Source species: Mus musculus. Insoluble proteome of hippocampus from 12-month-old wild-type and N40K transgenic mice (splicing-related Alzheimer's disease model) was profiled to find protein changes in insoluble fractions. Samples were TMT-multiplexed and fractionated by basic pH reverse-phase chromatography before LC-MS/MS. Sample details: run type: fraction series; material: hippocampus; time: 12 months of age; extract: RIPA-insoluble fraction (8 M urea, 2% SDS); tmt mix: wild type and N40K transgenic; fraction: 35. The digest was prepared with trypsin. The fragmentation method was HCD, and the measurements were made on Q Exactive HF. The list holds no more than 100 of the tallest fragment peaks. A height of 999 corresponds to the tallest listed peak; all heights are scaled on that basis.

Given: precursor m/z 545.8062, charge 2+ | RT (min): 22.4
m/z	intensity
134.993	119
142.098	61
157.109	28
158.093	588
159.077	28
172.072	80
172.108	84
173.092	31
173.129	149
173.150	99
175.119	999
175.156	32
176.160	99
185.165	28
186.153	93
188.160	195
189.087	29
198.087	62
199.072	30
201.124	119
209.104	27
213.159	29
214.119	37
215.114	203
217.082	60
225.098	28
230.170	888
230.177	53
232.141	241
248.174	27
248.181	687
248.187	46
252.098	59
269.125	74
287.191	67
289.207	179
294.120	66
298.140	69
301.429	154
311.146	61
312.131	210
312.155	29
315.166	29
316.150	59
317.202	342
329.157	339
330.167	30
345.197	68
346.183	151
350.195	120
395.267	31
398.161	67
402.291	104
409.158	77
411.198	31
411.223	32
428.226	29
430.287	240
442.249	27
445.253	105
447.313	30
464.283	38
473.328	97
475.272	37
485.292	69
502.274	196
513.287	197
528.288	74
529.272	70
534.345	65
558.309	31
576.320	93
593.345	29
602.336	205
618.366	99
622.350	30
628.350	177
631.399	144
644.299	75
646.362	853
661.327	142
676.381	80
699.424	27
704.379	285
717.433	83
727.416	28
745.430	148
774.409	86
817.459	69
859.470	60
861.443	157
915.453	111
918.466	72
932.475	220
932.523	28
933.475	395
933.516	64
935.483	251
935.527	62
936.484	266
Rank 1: [TMT6plex]-SLDTVNGR
Est. probability: 99%
Elemental formula: C42[13C]4H80N13[15N]O16
Precursor error: -0.3 ppm
Matched intensity: 49%
Protein match: Inositol polyphosphate-4-phosphatase type I A (Inpp4a, D3Z230)
Location: 186-193
Peak labels: 157.109 (y1-18) | 158.093 (y1-17) | 175.119 (y1) | 215.114 (y2-17) | 230.170 (intact tag) | 232.141 (y2) | 289.207 (a1) | 298.140 (internal DTV-18) | 312.155 (internal LDT-18) | 315.166 (internal TVN) | 316.150 (internal DTV) | 317.202 (b1) | 329.157 (y3-17) | 330.167 (internal LDT) | 346.183 (y3) | 402.291 (a2) | 428.226 (y4-17) | 430.287 (b2) | 445.253 (y4) | 528.288 (y5-18) | 529.272 (y5-17) | 618.366 (a4) | 628.350 (b4-18) | 644.299 (y6-17) | 646.362 (b4) | 661.327 (y6) | 717.433 (a5) | 727.416 (b5-18) | 745.430 (b5) | 774.409 (y7) | 859.470 (b6)